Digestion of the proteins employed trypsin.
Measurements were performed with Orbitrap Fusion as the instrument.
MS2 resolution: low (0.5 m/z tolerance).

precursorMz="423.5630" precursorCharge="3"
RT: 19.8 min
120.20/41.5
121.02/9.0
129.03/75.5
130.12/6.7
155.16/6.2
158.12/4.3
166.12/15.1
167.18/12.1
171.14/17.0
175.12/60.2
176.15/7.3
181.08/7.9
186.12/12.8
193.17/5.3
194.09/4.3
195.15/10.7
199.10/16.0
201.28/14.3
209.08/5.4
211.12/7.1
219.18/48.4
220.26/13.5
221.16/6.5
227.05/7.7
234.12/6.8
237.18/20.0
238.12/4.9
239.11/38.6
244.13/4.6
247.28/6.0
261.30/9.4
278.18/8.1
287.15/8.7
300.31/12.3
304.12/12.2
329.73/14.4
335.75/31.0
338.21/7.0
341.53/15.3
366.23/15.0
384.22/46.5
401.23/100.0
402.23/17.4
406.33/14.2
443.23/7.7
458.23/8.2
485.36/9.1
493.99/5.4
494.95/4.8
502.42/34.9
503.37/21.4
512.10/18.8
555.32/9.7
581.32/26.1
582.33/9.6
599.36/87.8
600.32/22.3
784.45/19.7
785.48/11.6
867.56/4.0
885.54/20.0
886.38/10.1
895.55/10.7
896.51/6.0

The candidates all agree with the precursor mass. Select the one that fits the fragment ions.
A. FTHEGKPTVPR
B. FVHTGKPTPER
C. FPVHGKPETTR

Best fit: B

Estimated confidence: almost certain
Fragment assignments: [(175.12, "y1"), (304.12, "y2"), (401.23, "y3"), (201.28, "y3^2"), (502.42, "y4"), (599.36, "y5"), (300.31, "y5^2"), (784.45, "y7"), (885.54, "y8"), (443.23, "y8^2"), (512.10, "y9^2"), (247.28, "b2"), (485.36, "b4"), (335.75, "b6^2"), (158.12, "y1-17"), (287.15, "y2-17"), (581.32, "y5-18"), (867.56, "y8-18"), (366.23, "b3-18"), (219.18, "a2"), (384.22, "b3 or b7^2"), (120.20, "imm. F"), (402.23, "y3 M+1"), (582.33, "y5-18 M+1"), (600.32, "y5 M+1"), (785.48, "y7 M+1"), (886.38, "y8 M+1")]